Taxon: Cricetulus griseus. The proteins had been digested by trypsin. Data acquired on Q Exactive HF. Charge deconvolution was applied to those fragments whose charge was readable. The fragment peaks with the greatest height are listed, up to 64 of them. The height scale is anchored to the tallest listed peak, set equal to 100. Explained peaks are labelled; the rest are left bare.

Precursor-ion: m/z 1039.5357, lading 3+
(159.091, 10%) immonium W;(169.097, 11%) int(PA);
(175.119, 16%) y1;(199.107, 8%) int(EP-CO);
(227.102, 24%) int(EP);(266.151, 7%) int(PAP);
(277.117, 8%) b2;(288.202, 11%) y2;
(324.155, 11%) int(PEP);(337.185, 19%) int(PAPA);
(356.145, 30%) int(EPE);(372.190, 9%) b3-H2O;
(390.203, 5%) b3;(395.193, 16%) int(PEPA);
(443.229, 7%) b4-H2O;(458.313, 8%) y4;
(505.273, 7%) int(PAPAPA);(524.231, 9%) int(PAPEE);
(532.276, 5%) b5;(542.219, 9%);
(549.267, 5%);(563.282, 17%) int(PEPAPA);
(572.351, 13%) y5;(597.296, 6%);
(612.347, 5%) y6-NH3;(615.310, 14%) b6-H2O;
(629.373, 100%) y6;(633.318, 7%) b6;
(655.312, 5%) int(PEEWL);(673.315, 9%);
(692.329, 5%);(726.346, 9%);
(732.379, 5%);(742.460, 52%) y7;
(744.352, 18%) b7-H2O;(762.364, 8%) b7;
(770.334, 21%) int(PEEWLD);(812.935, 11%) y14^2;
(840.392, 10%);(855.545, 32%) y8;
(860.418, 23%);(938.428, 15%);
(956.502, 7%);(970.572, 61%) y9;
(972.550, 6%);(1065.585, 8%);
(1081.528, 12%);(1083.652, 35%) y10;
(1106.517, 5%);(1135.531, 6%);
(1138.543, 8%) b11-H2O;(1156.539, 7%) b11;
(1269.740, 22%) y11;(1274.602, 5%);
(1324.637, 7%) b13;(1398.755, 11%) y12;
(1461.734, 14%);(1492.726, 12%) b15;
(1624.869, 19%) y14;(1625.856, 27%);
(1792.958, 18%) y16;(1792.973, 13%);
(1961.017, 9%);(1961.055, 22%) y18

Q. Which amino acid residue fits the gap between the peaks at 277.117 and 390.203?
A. They sit 113.086 apart, and that matches leucine or isoleucine (L/I) (residue mass 113.084).

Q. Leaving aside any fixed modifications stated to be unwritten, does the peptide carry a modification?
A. No, nothing to report.

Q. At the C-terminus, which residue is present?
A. Arginine (R)

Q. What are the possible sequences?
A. EFLAATEPEPAPAPAPEEWLDILGNGLLR - very high

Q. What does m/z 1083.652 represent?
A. mz=1083.652; ion=y10; description=the last 10 residues (LDILGNGLLR), charge 1+

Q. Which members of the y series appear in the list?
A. y1, y2, y4, y5, y6, y7, y8, y9, y10, y11, y12, y14, y16 and y18.